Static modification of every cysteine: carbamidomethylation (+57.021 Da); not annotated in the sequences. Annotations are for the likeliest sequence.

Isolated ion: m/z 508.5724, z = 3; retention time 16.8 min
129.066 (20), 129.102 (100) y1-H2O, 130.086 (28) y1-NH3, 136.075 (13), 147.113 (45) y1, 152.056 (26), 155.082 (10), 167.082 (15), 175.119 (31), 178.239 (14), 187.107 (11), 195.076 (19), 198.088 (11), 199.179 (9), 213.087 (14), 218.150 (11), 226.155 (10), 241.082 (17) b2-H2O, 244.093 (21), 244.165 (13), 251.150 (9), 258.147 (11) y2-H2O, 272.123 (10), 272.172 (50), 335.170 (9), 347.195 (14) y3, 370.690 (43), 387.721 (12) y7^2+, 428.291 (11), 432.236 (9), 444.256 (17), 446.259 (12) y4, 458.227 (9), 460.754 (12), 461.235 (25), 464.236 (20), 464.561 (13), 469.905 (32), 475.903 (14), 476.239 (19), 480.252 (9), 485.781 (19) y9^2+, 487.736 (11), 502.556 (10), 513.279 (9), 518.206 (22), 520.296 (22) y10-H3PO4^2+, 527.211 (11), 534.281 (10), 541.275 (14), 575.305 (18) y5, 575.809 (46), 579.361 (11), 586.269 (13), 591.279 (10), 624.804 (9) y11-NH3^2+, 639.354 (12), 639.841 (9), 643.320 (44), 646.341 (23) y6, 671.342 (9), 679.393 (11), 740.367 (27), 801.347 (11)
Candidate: EEQS(ph)PVKAEVAEK
Probability: 0.99
PTMs: phosphorylation on S4
Formula: C61H103N16O27P
Theoretical neutral mass: 1522.6916 Da
Intensity explained: 28%
From protein: Microtubule-associated protein 1B (Map1b, P14873)
Position in protein: 611-623
Residues whose order the peaks leave open: E1-S4, P5-V6, A11-E12

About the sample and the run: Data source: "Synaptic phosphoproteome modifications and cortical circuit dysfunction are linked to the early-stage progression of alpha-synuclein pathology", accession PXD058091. This sample is of Mus musculus origin. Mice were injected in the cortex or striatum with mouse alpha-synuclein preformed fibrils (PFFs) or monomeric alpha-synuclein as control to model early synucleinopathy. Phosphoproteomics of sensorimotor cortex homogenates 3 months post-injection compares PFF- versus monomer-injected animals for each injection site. Conditions of this sample: strain: C57; material: sensorimotor cortex homogenate; treatment: monomeric alpha-synuclein (control); time: 3 months post-injection; extract: phosphopeptide enrichment (PolyMAC). Proteolytic enzyme: trypsin. MS instrument: Orbitrap Fusion Lumos | fragmentation: HCD.